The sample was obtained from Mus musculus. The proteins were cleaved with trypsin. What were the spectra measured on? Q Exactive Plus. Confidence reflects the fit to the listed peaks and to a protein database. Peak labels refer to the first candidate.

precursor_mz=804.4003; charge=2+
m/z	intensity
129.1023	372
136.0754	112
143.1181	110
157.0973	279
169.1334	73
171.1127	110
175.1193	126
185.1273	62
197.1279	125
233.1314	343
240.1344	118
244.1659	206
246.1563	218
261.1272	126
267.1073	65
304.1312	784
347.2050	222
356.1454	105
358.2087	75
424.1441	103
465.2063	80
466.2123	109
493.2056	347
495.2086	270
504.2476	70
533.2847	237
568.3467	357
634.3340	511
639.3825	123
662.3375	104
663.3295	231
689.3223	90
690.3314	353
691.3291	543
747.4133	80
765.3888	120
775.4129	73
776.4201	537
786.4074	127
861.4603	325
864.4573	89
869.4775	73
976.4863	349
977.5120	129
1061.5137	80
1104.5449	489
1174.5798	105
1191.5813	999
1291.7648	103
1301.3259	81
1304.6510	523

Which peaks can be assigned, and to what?
y(1) +R: 175.12
y(2) +A: 246.16
y(3) +T: 347.21
y(4) +W: 533.28
y(5) +T: 634.33
y(6) +I: 747.41
y(7) +N: 861.46
y(8) +D: 976.49
y(9) +Q: 1104.54
y(10) +S: 1191.58
y(11) +L: 1304.65
b(2) +GV: 157.10
b(3) +M[Oxidation]: 304.13
b(5) +LS: 504.25
b(3)-CH4SO: 240.13
a(2): 129.10
int(M[Oxidation]L-CO): 233.13
int(M[Oxidation]L): 261.13

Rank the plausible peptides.
GVM[Oxidation]LSQDNITWTAR
Certainty: 90%

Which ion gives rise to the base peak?
Ion y(10) is the peak at m/z 1191.5813: the last 10 residues (SQDNITWTAR), charge 1+.

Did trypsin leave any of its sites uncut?
No.